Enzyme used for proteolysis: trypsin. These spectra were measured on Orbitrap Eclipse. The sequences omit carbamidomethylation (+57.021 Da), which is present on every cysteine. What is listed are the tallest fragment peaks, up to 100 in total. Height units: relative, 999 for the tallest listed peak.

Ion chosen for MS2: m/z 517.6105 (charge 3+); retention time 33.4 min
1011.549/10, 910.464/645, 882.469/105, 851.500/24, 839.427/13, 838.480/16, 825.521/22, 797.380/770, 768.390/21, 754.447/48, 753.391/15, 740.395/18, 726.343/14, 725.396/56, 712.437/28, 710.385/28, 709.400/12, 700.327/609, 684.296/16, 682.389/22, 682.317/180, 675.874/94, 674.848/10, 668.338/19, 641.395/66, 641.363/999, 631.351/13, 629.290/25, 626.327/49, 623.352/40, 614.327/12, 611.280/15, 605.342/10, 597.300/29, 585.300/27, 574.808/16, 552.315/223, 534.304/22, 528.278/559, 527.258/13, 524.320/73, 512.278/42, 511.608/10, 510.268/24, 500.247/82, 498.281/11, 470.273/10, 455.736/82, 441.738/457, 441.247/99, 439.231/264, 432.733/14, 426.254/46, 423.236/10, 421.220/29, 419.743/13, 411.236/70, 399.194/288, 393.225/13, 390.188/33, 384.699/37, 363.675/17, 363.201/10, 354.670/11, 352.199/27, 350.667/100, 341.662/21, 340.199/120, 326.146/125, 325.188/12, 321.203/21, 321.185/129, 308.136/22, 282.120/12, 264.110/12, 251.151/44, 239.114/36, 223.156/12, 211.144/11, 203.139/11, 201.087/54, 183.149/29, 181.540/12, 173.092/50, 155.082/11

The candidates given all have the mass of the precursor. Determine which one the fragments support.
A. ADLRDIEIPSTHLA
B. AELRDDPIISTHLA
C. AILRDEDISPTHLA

AELRDDPIISTHLA, option B. A count of matched b and y ions gives 8 for A, 22 for B and 5 for C.

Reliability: high
Fragment assignments: 173.092 (a2), 183.149 (int. PI-CO), 201.087 (b2), 203.139 (y2), 211.144 (int. PI), 223.156 (int. HL-CO), 239.114 (int. TH), 251.151 (int. HL), 308.136 (int. STH-H2O), 321.185 (y6 2+), 326.146 (int. STH), 340.199 (y3), 341.662 (b6-H2O 2+), 350.667 (b6 2+), 352.199 (int. THL), 390.188 (b7-H2O 2+), 399.194 (b7 2+), 423.236 (y4-H2O), 426.254 (y8 2+), 439.231 (int. ISTH), 441.247 (y4), 455.736 (b8 2+), 470.273 (b4), 500.247 (int. LRDD), 510.268 (y5-H2O), 511.608 (parent-H2O 3+), 512.278 (b9 2+), 528.278 (y5), 585.300 (b5), 623.352 (y6-H2O), 641.363 (y6), 674.848 (b12 2+), 675.874 (y12 2+), 682.317 (b6-H2O), 700.327 (b6), 740.395 (y13 2+), 754.447 (y7), 797.380 (b7), 851.500 (y8), 882.469 (a8), 910.464 (b8)